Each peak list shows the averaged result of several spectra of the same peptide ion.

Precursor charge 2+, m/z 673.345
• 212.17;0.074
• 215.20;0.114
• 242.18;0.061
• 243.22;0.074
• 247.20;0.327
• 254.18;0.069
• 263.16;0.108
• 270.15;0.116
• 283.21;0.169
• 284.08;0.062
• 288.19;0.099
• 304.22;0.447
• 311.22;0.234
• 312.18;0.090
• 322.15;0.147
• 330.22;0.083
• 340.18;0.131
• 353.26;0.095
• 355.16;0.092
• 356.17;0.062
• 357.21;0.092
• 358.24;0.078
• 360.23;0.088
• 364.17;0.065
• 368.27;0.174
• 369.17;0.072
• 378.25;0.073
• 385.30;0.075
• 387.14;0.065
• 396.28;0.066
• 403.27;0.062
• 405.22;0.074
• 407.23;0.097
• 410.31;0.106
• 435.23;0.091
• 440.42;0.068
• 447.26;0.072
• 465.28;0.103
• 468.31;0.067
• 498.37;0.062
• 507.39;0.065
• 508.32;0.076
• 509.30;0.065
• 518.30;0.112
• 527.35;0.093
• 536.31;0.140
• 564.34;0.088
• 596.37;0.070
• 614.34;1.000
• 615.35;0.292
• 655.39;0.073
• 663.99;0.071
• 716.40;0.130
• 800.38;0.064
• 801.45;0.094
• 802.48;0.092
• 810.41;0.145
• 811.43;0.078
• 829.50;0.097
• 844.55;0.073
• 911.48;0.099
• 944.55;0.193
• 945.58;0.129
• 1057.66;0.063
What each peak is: y2 at 247.20, y3 at 304.22, y4 at 403.27, y7 at 614.34, y9 at 810.41, y10 at 911.48, b3 at 322.15, b4 at 435.23, b5 at 536.31, b8 at 829.50, y4-H2O at 385.30, y7-H2O at 596.37, b5-H2O at 518.30, a4 at 407.23, a5 at 508.32, a8 at 801.45
Top hit: ASYITPVPGGVGPM (prob. 0.99)
Molecular formula: C61H96N14O18S; Monoisotopic mass: 1344.6748 Da; Matched intensity: 40%; Protein match: Bifunctional protein FolD (folD, P24186); Taxon: Escherichia coli

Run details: Taxonomy: Escherichia coli. MS/MS fragmentation: HCD. Fragment masses are of low resolution, good to about 0.5 m/z.